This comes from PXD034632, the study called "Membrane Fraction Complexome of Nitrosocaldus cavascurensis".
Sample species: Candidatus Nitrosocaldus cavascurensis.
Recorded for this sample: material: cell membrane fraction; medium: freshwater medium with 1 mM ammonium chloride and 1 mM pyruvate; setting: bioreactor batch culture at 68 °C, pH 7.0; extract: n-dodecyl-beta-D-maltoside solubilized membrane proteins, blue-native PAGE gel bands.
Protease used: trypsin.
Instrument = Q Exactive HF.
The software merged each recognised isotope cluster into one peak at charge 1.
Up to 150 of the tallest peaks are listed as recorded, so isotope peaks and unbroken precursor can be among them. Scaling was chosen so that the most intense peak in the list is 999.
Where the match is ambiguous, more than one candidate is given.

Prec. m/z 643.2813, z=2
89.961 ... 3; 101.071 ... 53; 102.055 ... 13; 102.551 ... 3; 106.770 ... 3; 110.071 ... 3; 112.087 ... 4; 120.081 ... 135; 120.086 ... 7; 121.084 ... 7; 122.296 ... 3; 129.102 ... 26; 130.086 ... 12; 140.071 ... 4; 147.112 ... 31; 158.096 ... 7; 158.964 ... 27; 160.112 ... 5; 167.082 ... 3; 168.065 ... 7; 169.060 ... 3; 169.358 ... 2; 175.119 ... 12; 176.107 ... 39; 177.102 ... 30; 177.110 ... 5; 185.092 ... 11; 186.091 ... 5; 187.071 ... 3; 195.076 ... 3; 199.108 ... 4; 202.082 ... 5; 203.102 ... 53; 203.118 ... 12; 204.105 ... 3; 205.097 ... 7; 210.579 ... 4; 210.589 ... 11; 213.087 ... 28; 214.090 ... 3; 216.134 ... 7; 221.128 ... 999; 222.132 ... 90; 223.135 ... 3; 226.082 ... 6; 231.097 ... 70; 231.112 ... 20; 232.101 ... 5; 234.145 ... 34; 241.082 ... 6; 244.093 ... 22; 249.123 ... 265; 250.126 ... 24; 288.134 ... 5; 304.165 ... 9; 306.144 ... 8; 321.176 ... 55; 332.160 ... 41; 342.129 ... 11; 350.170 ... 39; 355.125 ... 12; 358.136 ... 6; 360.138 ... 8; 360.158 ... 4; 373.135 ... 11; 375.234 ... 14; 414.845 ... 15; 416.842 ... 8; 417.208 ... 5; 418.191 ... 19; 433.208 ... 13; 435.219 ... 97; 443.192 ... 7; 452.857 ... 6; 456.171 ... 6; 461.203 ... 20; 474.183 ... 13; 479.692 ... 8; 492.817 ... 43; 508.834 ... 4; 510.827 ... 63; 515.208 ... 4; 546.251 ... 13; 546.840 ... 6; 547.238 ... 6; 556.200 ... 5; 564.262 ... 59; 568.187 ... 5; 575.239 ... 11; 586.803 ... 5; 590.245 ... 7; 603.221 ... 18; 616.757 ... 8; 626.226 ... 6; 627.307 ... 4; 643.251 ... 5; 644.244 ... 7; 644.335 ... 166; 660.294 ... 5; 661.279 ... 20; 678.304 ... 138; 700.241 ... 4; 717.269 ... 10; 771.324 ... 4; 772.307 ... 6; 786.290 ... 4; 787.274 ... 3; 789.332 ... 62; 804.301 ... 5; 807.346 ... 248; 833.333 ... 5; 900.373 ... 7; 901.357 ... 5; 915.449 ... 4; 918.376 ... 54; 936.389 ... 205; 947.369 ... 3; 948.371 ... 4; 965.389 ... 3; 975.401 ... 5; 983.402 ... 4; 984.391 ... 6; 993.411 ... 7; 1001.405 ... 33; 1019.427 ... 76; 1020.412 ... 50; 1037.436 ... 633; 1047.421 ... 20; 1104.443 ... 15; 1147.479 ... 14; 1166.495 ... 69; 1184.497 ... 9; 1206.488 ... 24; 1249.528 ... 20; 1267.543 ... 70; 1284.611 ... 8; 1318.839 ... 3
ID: TFTEENENSSK, 99%
Chemical formula: C52H80N14O24
Cleavages seen: 10 of 10
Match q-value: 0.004
Species: Candidatus Nitrosocaldus
Measured neutral mass: 1284.548 Da
Order taken from the database: none
Annotated peaks: 147.112 = y1 | 234.145 = y2 | 321.176 = y3 | 435.219 = y4 | 564.262 = y5 | 678.304 = y6 | 807.346 = y7 | 936.389 = y8 | 1037.436 = y9 | 1184.497 = y10 | 249.123 = b2 | 350.170 = b3 | 965.389 = b8 | 129.102 = y1-18 | 130.086 = y1-17 | 216.134 = y2-18 | 417.208 = y4-18 | 418.191 = y4-17 | 546.251 = y5-18 | 547.238 = y5-17 | 660.294 = y6-18 | 661.279 = y6-17 | 789.332 = y7-18 | 918.376 = y8-18 | 1019.427 = y9-18 | 1020.412 = y9-17 | 1166.495 = y10-18 | 231.112 = b2-18 | 332.160 = b3-18 | 461.203 = b4-18 | 590.245 = b5-18 | 833.333 = b7-18 | 947.369 = b8-18 | 221.128 = a2 | 202.082 = NS internal | 203.102 = TE-28 internal | 213.087 = TE-18 internal | 226.082 = EN-18 internal | 231.097 = TE internal | 244.093 = EN internal | 342.129 = TEE-18 internal | 355.125 = EEN-18 internal | 358.136 = NEN internal | 360.138 = TEE internal | 373.135 = EEN internal | 474.183 = TEEN internal | 102.055 = immonium E | 120.081 = immonium F | 121.084 = immonium F M+1 | 204.105 = TE-28 internal M+1 | 214.090 = TE-18 internal M+1 | 222.132 = a2 M+1 | 223.135 = a2 M+2 | 232.101 = TE internal M+1 | 250.126 = b2 M+1 | 948.371 = b8-18 M+1